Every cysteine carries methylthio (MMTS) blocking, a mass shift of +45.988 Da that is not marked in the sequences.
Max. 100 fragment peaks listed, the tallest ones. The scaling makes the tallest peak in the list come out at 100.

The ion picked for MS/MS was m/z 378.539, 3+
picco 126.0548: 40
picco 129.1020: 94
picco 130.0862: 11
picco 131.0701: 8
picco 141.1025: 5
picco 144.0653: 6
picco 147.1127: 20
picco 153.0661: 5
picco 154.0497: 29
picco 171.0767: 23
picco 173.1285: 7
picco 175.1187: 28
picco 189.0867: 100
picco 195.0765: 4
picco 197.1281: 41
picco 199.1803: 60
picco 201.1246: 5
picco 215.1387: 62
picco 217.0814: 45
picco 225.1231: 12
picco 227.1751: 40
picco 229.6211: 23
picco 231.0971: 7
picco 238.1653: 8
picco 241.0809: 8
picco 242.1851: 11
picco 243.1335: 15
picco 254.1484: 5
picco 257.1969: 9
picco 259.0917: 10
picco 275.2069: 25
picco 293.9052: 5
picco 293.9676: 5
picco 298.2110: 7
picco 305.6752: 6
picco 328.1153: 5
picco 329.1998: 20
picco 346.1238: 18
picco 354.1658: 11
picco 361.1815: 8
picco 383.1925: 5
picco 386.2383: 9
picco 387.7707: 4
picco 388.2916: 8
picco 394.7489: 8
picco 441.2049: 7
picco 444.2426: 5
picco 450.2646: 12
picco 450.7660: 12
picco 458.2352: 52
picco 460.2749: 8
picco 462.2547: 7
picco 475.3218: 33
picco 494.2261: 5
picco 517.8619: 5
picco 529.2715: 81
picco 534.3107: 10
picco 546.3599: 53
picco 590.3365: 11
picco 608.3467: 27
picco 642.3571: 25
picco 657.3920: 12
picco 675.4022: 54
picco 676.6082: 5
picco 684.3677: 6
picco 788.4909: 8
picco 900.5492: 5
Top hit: SEELEASLKK
Estimated confidence: high, 99%
Molecular formula: C48H84N12O19; Bond coverage: 8 of 9; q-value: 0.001; Measured neutral mass: 1132.595 Da; Order taken from the database: S1-E2
Fragment annotation: 147.11 (y1+), 275.21 (y2+), 388.29 (y3+), 475.32 (y4+), 238.17 (y4++), 546.36 (y5+), 675.40 (y6+), 788.49 (y7+), 394.75 (y7++), 217.08 (b2+), 346.12 (b3+), 129.10 (y1-H2O+), 130.09 (y1-NH3+), 257.20 (y2-H2O+), 657.39 (y6-H2O+), 329.20 (y6-H2O++), 450.26 (y8-H2O++), 328.12 (b3-H2O+), 189.09 (a2+), 450.77 (y8-H2O++ 13C)

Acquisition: The biological material was derived from Marchantia polymorpha. The protease used was trypsin. The instrument was Orbitrap Exploris 480, and the fragmentation method was HCD.